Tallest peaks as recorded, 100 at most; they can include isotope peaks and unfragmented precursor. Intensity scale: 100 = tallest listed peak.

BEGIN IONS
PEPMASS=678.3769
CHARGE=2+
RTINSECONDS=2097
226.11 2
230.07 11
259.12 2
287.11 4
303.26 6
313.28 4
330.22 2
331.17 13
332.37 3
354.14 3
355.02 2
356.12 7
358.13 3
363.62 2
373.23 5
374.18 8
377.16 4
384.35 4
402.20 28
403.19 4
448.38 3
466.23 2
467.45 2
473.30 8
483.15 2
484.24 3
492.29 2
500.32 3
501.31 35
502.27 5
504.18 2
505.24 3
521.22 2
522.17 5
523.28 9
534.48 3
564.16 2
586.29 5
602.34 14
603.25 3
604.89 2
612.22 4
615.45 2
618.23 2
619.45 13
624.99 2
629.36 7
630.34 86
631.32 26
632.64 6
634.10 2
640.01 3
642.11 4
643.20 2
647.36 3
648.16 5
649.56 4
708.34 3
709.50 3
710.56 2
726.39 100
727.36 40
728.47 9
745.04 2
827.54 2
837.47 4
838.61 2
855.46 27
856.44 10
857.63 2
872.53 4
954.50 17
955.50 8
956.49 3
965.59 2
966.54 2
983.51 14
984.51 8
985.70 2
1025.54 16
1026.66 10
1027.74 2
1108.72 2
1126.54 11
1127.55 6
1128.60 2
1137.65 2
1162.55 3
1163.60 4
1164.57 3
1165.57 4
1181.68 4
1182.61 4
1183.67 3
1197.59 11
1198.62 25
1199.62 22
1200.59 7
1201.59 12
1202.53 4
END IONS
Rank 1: (tmt)-TAVEPQQPTR - very strong, 99%
Mods: a TMT 6/10/11-plex tag on the N-terminus; Precursor mass error: -1.1 ppm; Share of listed intensity explained: 55%; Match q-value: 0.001; Taxon: Pelagomonas calceolata; Residues the ladder does not order: V3-E4, P8-T9
Ions assigned:
303.26,a1
331.17,b1
373.23,y3
374.18,a2
402.20,b2
403.19,b2 iso1
473.30,a3
501.31,y4 or b3
602.34,a4
629.36,y5
630.34,b4
631.32,b4 iso1
708.34,y6-18
726.39,y6
855.46,y7 or b6
954.50,y8
955.50,y8 iso1
966.54,b7-17
983.51,b7
984.51,b7 iso1
1025.54,y9
1026.66,y9 iso1
1163.60,b9-18
1181.68,b9

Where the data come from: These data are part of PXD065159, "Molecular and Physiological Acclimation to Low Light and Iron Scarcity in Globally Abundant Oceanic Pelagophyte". Species: Pelagomonas calceolata. The sample: strain: CCMP1756; material: cells; medium: Aquil synthetic seawater; mixed conditions: iron replete, deplete and resupply at high and low light, day and night, plus pooled reference; fraction: 10. Proteolytic enzyme: trypsin. Which instrument and fragmentation? LTQ Orbitrap Velos and CID. Expect fragment mass errors of up to 0.5 m/z.